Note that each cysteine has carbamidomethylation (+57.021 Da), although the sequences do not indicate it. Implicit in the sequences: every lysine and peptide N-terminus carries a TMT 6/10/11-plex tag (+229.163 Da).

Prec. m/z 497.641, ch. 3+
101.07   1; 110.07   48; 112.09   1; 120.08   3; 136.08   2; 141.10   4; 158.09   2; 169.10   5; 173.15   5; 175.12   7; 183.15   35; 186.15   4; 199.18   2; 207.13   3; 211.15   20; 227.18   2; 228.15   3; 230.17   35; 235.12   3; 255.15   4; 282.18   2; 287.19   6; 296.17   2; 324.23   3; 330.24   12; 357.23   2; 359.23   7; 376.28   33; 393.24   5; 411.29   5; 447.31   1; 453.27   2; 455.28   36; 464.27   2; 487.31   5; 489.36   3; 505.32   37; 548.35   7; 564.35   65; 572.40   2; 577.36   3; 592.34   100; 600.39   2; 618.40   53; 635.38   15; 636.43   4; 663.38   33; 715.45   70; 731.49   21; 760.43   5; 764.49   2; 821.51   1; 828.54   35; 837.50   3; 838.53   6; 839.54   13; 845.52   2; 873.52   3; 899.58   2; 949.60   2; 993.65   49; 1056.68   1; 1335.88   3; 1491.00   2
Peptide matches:
1. GAPHAPLLEK (confidence 0.99)
Formula: C63[13C]8H117N15[15N]2O17 | Explained intensity: 74% | Cleavages seen: 8 of 9 | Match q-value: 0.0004 | Organism: Cupriavidus necator | Order not shown by the fragments: A2-P3
Explained peaks: 110.07 (immonium H), 141.10 (internal-AP-CO), 169.10 (internal-AP), 183.15 (internal-PL-CO), 199.18 (internal-LL-CO), 207.13 (internal-PH-CO), 211.15 (internal-PL), 227.18 (internal-LL), 230.17 (cleaved tag), 235.12 (internal-PH), 282.18 (internal-APL), 287.19 (b1), 324.23 (internal-PLL), 330.24 (a2), 376.28 (y1), 453.27 (internal-PLLE), 455.28 (b3), 487.31 (y2-H2O), 505.32 (y2), 564.35 (a4), 592.34 (b4), 600.39 (y3-H2O), 618.40 (y3), 635.38 (a5), 663.38 (b5), 731.49 (y4), 760.43 (b6), 828.54 (y5), 845.52 (a7), 873.52 (b7), 899.58 (y6)

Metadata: Biological source: Cupriavidus necator H16. Digestion enzyme: trypsin. What were the spectra measured on? Q Exactive. Fragment peaks have been charge-reduced to 1+ wherever their charge could be determined.